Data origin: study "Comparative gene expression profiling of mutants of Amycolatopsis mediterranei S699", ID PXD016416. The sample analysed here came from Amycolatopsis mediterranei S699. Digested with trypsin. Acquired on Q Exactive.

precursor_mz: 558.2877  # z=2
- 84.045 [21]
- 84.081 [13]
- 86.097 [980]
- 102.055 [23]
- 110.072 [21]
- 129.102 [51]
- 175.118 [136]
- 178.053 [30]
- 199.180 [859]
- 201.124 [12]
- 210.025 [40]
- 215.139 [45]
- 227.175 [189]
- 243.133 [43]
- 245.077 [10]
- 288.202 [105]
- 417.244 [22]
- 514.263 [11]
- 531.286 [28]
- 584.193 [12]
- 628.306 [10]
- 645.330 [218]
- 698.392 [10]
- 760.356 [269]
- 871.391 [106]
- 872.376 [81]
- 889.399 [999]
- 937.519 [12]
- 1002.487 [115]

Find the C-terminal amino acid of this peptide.
R (arginine).

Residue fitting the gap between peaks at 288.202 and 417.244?
The observed gap, 129.042, agrees with the residue mass of glutamate (E), 129.043.

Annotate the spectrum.
175.118	y1+ +R
288.202	y2+ +L
417.244	y3+ +E
531.286	y4+ +N
645.330	y5+ +N
760.356	y6+ +D
889.399	y7+ +E
1002.487	y8+ +I
227.175	b2+ +LI
514.263	y4-NH3+
628.306	y5-NH3+
871.391	y7-H2O+
872.376	y7-NH3+
199.180	a2+
215.139	internal-IE-CO
243.133	internal-IE
245.077	internal-ED
84.045	imm. E-H2O
86.097	imm. L/I
102.055	imm. E

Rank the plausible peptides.
LIEDNNELR, probability 99%

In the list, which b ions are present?
b2.